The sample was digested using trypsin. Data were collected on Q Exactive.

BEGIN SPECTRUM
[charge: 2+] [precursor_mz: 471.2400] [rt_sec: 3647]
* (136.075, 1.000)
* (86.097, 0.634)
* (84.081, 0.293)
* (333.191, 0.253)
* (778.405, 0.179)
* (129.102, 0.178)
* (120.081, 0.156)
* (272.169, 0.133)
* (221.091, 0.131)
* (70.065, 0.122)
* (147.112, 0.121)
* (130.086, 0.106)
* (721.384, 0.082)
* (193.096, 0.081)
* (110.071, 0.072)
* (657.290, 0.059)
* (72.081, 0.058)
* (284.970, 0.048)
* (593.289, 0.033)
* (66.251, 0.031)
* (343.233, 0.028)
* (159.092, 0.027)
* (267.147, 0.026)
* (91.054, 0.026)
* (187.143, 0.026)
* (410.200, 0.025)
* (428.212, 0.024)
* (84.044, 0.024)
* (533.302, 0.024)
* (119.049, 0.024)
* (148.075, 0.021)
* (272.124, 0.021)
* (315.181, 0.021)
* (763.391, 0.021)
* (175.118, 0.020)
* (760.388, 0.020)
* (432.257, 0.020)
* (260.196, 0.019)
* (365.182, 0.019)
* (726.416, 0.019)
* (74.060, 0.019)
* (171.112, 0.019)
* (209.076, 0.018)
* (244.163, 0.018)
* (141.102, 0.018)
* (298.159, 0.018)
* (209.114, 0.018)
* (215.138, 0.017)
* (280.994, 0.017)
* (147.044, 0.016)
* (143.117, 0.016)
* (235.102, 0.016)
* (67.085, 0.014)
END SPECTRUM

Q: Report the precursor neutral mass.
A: Evaluating 2 × (m/z − 1.00728) gives 940.465 Da.

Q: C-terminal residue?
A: K, lysine.

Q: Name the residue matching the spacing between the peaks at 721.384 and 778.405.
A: Delta = 57.021; match: glycine (G) (residue mass 57.021).

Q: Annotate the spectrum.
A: 147.112 y1, 333.191 y2, 432.257 y3, 533.302 y4, 721.384 y6, 778.405 y7, 221.091 b2, 129.102 y1-H2O, 130.086 y1-NH3, 315.181 y2-H2O, 760.388 y7-H2O, 193.096 a2, 72.081 Imm-V, 74.060 Imm-T, 84.081 Imm-K-NH3, 136.075 Imm-Y, 159.092 Imm-W

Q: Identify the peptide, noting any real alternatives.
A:
#1 YGSTTVWK [99%]

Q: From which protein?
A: Serine/threonine-protein phosphatase PP1-1 (SIT4, P20604), residues 134 to 141.

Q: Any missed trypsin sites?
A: Zero.